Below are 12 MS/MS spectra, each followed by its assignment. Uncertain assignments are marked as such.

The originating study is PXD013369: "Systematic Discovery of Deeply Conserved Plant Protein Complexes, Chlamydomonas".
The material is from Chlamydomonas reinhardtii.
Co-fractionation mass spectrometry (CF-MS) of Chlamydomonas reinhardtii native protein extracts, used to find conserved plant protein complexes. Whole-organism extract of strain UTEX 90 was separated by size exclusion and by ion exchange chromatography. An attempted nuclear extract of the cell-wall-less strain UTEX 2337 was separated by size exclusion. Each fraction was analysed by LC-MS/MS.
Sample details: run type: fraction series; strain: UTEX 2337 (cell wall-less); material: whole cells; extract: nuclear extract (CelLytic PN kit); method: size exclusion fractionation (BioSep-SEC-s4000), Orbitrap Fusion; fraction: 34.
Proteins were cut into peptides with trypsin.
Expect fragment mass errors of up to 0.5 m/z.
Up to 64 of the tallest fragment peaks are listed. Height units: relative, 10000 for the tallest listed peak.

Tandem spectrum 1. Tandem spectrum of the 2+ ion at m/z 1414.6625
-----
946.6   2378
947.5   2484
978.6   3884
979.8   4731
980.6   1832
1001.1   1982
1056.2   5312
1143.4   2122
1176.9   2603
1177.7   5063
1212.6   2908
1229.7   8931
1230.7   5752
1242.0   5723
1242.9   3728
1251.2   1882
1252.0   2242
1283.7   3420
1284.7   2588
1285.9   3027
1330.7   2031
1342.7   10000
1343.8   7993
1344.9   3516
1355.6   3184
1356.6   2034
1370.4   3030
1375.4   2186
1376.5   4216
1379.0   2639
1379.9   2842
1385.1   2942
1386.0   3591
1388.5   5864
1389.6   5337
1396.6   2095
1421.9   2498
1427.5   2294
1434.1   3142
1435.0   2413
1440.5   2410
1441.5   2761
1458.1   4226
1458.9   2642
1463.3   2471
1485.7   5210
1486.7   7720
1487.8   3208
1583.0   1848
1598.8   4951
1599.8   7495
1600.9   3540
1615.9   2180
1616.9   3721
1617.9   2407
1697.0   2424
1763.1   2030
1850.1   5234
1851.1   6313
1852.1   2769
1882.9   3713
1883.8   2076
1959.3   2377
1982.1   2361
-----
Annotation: 1229.7 [y11+] | 1851.1 [y17+ iso1] | 1230.7 [y11+ iso1] | 1850.1 [y17+] | 1485.7 [b14+] | 1598.8 [b15+] | 978.6 [b9+] | 1212.6 [b11+] | 946.6 [y8+] | 1615.9 [y15+] | 1763.1 [y16+]
Call: KAC(cam)AEVGFDSFGTDLPADVSEEELLK as its M+1 isotope
How sure: strong
Theoretical neutral mass: 2826.3270 Da
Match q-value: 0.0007
Species: Chlamydomonas reinhardtii
Neutral mass: 2827.310 Da (M+1 peak)

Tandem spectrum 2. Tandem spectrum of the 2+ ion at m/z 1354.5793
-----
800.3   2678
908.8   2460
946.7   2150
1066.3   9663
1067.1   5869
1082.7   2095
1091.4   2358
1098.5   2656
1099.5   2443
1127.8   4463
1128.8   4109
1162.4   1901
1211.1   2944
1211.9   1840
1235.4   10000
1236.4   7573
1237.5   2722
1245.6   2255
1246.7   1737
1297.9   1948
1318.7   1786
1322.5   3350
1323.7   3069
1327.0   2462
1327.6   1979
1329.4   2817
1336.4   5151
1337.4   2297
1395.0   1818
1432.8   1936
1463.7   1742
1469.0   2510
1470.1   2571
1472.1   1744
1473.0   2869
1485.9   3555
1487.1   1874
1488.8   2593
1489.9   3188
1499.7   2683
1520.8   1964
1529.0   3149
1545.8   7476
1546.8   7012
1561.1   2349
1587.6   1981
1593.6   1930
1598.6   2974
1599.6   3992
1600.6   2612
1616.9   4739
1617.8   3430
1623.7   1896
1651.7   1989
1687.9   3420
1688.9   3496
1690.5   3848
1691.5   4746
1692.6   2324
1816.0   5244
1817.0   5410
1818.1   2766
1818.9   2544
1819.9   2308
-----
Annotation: 1545.8 [y14+] | 1546.8 [y14+ iso1] | 1616.9 [y15+] | 1688.9 [y16+ iso1] | 1617.8 [y15+ iso1] | 1687.9 [y16+] | 1488.8 [y13+] | 1091.4 [b9+] | 1245.6 [y10+] | 1082.7 [y9+] | 1162.4 [b10+] | 1246.7 [y10+ iso1]
Call: YESFQSFMAAGGADYYNTSGLKWN as its M+1 isotope
How sure: weak
Other candidates: YESFQSFMAAGGADYYN(deam)TSGLKWN [very weak]
The extra dalton could be deamidation or an isotope peak.
Neutral mass: 2707.144 Da (M+1 peak)

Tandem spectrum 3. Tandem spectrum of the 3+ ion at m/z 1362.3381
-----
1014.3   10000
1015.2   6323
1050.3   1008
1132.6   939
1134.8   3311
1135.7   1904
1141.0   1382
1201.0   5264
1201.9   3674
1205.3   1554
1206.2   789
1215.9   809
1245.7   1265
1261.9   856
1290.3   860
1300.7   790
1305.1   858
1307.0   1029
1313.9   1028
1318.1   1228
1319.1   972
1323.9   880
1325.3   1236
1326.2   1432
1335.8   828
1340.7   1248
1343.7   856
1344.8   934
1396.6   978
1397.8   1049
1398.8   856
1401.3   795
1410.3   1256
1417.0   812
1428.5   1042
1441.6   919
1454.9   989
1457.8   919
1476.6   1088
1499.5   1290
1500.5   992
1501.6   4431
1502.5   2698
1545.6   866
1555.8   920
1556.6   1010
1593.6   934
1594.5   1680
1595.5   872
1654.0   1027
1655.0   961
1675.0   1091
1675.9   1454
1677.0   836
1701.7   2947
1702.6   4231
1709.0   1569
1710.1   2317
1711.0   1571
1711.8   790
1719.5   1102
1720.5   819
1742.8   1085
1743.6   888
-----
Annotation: 1205.3 [y24++] | 1326.2 [y26++] | 1245.7 [y13+] | 1675.0 [b14+] | 1476.6 [b26++] | 1313.9 [b23++] | 1654.0 [y17+] | 1655.0 [y17+ iso1] | 1132.6 [y12+] | 1457.8 [y15+] | 1261.9 [y25++]
Call: C(cam)IMEGLLVHTMFELPDTTVQNPVVLLDEAAVADGTGAR as its M+2 isotope
How sure: very weak
Neutral mass: 4083.992 Da (M+2 peak)

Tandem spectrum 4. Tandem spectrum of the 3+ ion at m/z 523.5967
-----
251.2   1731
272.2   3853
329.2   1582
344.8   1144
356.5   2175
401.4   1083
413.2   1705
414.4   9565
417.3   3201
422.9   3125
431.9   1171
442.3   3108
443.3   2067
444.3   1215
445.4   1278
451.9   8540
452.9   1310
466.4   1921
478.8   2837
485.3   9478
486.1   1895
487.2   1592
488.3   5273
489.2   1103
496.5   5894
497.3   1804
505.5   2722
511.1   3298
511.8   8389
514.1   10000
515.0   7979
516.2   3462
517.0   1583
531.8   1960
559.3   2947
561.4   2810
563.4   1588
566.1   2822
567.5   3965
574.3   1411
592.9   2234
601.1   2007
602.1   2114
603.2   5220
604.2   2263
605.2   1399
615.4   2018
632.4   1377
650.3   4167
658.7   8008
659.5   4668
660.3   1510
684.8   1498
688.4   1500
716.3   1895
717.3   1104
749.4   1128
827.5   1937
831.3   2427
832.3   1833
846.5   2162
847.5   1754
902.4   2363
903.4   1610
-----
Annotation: 488.3 [y5+] | 417.3 [y4+] | 559.3 [y6+] | 505.5 [b9++] | 688.4 [y7+] | 344.8 [y7++] | 489.2 [y5+ iso1] | 401.4 [y8++]
Call: EPAREPSLEAANAGR as its M+1 isotope
How sure: weak
Neutral mass: 1567.768 Da (M+1 peak)

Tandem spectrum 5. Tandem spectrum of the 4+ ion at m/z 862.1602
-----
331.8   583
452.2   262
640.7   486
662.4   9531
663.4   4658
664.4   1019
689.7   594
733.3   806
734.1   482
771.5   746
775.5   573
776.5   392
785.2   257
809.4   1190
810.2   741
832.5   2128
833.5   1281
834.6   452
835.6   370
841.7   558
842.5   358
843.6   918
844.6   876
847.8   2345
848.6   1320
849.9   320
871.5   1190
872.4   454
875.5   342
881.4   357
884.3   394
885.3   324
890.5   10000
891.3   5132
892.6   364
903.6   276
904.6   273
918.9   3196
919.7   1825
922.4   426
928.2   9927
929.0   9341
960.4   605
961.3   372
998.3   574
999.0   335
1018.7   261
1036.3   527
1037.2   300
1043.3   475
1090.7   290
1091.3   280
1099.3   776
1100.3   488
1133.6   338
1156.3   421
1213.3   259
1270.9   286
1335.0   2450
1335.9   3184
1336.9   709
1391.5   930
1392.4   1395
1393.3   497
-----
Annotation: 890.5 [b23+++] | 928.2 [b24+++] | 662.4 [y5+] | 663.4 [y5+ iso1] | 918.9 [b15++] | 1335.0 [b23++] | 847.8 [b21+++] | 832.5 [y7+] | 833.5 [y7+ iso1] | 809.4 [b20+++] | 871.5 [b22+++] | 1391.5 [b24++] | 733.3 [b18+++] | 1099.3 [b18++] | 331.8 [y5++] | 775.5 [y6+] | 1133.6 [y10+] | 1270.9 [b21++] | 903.6 [y8+] | 452.2 [y3+] | 1018.7 [y9+] | 1213.3 [b20++]
Call: IMDFLSHHPESC(cam)HMLTFLLDDAGIPLNYR as its M+3 isotope
How sure: strong
Theoretical neutral mass: 3441.6308 Da
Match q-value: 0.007
Neutral mass: 3444.612 Da (M+3 peak)

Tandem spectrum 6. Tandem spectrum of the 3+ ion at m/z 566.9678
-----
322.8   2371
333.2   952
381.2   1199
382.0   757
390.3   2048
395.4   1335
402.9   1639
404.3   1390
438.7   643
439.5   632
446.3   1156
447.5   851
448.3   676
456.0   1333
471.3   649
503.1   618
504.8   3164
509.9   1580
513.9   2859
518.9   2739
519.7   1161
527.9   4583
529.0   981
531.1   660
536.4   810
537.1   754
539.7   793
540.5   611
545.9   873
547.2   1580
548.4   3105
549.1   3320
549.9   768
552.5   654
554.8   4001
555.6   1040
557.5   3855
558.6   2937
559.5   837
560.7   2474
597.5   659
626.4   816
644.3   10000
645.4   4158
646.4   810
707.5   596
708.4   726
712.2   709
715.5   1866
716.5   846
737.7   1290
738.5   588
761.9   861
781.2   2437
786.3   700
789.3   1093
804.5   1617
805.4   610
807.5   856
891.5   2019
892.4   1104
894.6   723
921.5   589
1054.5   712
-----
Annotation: 644.3 [y6+] | 527.9 [b9++] | 645.4 [y6+ iso1] | 518.9 [b9-H2O++] | 560.7 [precursor-H2O+++] | 781.2 [y14++] | 322.8 [y6++] | 891.5 [y8+] | 402.9 [y7++] | 804.5 [y7+] | 547.2 [y5+] | 404.3 [b7++] | 395.4 [b7-H2O++] | 737.7 [y13++] | 446.3 [y4+ or y8++] | 892.4 [y8+ iso1] | 333.2 [y3+] | 807.5 [b7+] | 894.6 [b8+] | 1054.5 [b9+] | 552.5 [y10++] | 438.7 [b8-H2O++] | 805.4 [y7+ iso1]
Call: HSLKEVLSC(cam)PTIASR as its M+1 isotope
How sure: very strong
Theoretical neutral mass: 1696.8930 Da
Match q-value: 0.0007
Species: Chlamydomonas reinhardtii
Neutral mass: 1697.882 Da (M+1 peak)

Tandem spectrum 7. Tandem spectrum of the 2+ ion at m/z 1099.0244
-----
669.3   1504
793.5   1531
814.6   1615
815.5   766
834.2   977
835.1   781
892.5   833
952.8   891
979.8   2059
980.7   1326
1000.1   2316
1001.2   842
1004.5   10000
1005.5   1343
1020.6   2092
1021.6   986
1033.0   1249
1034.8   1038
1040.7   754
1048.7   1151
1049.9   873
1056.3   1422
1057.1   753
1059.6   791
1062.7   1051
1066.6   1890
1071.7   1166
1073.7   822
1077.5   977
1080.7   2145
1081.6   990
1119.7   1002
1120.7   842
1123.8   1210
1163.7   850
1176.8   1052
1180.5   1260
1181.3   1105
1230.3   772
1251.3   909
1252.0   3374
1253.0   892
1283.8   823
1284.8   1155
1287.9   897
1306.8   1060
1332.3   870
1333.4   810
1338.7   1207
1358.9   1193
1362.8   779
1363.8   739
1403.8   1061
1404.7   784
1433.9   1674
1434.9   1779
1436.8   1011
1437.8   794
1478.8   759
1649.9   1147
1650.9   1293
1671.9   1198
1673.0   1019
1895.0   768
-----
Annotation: 1020.6 [y9+] | 793.5 [y7+] | 1650.9 [y16+ iso1] | 1649.9 [y16+] | 1403.8 [b15+] | 1034.8 [y20++] | 1119.7 [y10+] | 1021.6 [y9+ iso1] | 834.2 [b9+] | 1077.5 [b12+] | 1120.7 [y10+ iso1] | 892.5 [y8+] | 1059.6 [b12-H2O+] | 1404.7 [b15+ iso1] | 1362.8 [y13+] | 1363.8 [y13+ iso1]
Call: GAYLAAGDDGGEVQVYDLVAGR as its M+1 isotope
How sure: moderate
Other candidates: GAYLAAGDDGGEVQ(deam)VYDLVAGR [very weak]
The extra dalton could be deamidation or an isotope peak.
Species: Chlamydomonas reinhardtii
Neutral mass: 2196.034 Da (M+1 peak)

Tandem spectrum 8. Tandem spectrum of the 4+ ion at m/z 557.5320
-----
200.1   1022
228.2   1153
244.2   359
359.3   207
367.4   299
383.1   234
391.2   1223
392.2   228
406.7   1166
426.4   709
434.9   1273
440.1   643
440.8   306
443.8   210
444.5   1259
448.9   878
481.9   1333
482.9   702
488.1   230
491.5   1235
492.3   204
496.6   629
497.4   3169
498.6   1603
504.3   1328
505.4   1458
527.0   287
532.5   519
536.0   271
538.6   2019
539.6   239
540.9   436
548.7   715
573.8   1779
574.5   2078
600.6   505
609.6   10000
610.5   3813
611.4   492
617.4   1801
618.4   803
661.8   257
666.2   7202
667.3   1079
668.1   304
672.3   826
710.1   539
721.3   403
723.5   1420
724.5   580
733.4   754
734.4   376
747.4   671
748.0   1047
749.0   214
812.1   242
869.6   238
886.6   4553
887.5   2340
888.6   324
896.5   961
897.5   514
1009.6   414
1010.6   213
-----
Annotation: 609.6 [y11++ or y5+] | 666.2 [y12++] | 538.6 [y9++] | 573.8 [y10++ or y15-H2O+++] | 498.6 [y13+++] | 505.4 [b8++] | 481.9 [y8++] | 444.5 [y12+++] | 406.7 [y11+++] | 228.2 [b2+] | 200.1 [a2+] | 896.5 [b7+] | 448.9 [b7++] | 733.4 [b6+] | 747.4 [y13++] | 897.5 [b7+ iso1] | 540.9 [b9++] | 1009.6 [b8+] | 734.4 [b6+ iso1] | 244.2 [y2+] | 367.4 [b6++] | 812.1 [y14++] | 1010.6 [b8+ iso1]
Call: VKDFNEYLAALSEHHDIPK as its M+1 isotope
How sure: very strong
Theoretical neutral mass: 2225.1117 Da
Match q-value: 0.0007
Species: Chlamydomonas reinhardtii
Neutral mass: 2226.099 Da (M+1 peak)

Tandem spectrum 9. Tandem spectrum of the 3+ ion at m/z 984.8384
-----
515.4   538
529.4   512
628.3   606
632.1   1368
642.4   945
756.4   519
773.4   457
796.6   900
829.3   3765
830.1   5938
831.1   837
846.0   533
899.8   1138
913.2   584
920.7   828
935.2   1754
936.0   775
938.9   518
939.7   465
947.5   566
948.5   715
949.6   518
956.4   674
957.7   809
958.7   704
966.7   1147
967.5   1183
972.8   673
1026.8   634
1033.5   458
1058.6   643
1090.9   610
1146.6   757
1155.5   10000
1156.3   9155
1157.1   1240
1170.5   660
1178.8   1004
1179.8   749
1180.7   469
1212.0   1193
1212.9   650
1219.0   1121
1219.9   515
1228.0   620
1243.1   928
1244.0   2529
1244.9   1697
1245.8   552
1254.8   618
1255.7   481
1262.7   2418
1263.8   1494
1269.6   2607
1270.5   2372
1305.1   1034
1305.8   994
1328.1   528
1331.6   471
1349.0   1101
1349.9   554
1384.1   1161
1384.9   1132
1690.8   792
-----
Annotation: 1155.5 [y22++] | 829.3 [b17-H2O++] | 1269.6 [y24++] | 1212.0 [y23++] | 1384.1 [y27++] | 899.8 [y17++ or y26+++] | 1349.0 [y26++] | 1305.1 [y25++] | 1178.8 [y11+] | 642.4 [b7+] | 1146.6 [y22-H2O++] | 1179.8 [y11+ iso1] | 529.4 [b6+]
Call: IAASADIPMLVAGDFN(deam)SVPGSPAHC(cam)LLVK as its M+1 isotope
How sure: moderate
Other candidates: IAASADIPMLVAGDFNSVPGSPAHC(cam)LLVK as its M+2 isotope [very weak]
The extra dalton could be deamidation or an isotope peak.
Species: Chlamydomonas reinhardtii
Neutral mass: 2951.493 Da (M+1 peak)

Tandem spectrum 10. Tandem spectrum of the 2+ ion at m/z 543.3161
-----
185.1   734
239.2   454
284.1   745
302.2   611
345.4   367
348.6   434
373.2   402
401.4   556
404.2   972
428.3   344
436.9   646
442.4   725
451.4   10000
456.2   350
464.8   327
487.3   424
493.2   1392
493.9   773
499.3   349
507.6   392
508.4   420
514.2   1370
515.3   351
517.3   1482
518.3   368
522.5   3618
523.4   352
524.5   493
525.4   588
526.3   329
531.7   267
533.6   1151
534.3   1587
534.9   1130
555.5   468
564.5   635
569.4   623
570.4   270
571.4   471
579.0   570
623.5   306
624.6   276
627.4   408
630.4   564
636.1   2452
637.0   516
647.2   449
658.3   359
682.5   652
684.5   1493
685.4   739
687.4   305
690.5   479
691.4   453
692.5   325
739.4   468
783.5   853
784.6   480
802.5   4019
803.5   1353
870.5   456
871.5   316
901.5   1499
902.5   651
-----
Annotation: 451.4 [y9++] | 802.5 [y8+] | 534.3 [precursor-H2O++] | 901.5 [y9+] | 517.3 [y5+] | 803.5 [y8+ iso1] | 404.2 [y4+] | 284.1 [b3+] | 185.1 [b2+] | 682.5 [b7+] | 902.5 [y9+ iso1] | 569.4 [b6+] | 630.4 [y6+] | 739.4 [b8+] | 518.3 [y5+ iso1] | 456.2 [b5+] | 499.3 [y5-H2O+] | 428.3 [a5+] | 687.4 [y7+] | 570.4 [b6+ iso1]
Call: ALVN(deam)GILGTAR
How sure: very strong
Theoretical neutral mass: 1084.6241 Da
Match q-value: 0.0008
Species: Chlamydomonas reinhardtii
Neutral mass: 1084.618 Da

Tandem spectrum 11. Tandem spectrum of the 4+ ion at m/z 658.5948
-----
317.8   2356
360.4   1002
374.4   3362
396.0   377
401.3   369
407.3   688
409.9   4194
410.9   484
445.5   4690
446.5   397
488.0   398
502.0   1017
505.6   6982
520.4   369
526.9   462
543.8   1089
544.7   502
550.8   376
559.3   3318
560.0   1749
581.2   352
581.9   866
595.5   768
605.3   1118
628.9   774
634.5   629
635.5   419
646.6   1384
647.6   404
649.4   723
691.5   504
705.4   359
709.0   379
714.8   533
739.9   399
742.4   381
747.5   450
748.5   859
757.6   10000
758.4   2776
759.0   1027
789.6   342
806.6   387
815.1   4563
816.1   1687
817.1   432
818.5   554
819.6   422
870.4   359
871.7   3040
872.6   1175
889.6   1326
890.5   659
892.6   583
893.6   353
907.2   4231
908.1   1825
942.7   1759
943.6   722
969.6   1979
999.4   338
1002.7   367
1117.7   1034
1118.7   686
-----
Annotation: 757.6 [y15++] | 505.6 [y15+++] | 445.5 [b8++] | 815.1 [y16++] | 907.2 [y18++] | 409.9 [b7++] | 374.4 [b6++] | 559.3 [y7+] | 871.7 [y17++] | 317.8 [b5++] | 942.7 [y19++] | 889.6 [b8+] | 605.3 [y18+++] | 543.8 [y16+++] | 1117.7 [b10+] | 502.0 [b9++ or y6+] | 748.5 [y15-H2O++] | 595.5 [y12++] | 407.3 [b3+] | 1118.7 [b10+ iso1] | 890.5 [b8+ iso1] | 634.5 [b5+] | 892.6 [y10+] | 818.5 [b7+] | 747.5 [b6+] | 709.0 [y14++] | 520.4 [b4+] | 1002.7 [b9+] | 893.6 [y10+ iso1]
Call: RLHLNLAAIDPNLHC(cam)PHVGPSGGGK as its M+1 isotope
How sure: strong
Theoretical neutral mass: 2629.3660 Da
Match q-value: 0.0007
Species: Chlamydomonas reinhardtii
Neutral mass: 2630.350 Da (M+1 peak)

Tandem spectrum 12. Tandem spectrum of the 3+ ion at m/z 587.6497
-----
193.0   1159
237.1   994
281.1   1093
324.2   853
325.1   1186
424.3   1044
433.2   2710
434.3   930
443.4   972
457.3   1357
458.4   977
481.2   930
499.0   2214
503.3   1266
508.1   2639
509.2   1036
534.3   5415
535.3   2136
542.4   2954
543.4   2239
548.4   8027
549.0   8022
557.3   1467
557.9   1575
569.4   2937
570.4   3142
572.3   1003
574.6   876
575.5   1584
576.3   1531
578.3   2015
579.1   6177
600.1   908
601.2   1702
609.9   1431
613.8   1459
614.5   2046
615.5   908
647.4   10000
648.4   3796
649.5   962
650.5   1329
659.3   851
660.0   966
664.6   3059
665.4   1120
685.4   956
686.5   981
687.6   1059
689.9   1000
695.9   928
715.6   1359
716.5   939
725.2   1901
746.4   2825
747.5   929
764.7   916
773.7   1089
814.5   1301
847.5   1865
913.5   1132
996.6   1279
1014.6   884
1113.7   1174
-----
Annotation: 647.4 [y6+] | 548.4 [b11-H2O++] | 534.3 [y5+] | 648.4 [y6+ iso1] | 664.6 [b13++] | 542.4 [b5+] | 746.4 [y7+] | 433.2 [y4+] | 508.1 [b10++] | 535.3 [y5+ iso1] | 847.5 [y8+] | 557.3 [b11++] | 613.8 [b12++] | 609.9 [y12++] | 457.3 [b9++] | 814.5 [b8+] | 996.6 [b10-H2O+] | 1113.7 [b11+] | 913.5 [b9+] | 773.7 [y15++] | 424.3 [y8++] | 686.5 [b7+] | 443.4 [b4+] | 434.3 [y4+ iso1] | 747.5 [y7+ iso1] | 1014.6 [b10+] | 324.2 [y6++] | 659.3 [y13++]
Call: LTDLVGSQVTVITNDGK as its M+1 isotope
How sure: very strong
Theoretical neutral mass: 1758.9363 Da
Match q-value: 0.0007
Species: Chlamydomonas reinhardtii
Neutral mass: 1759.927 Da (M+1 peak)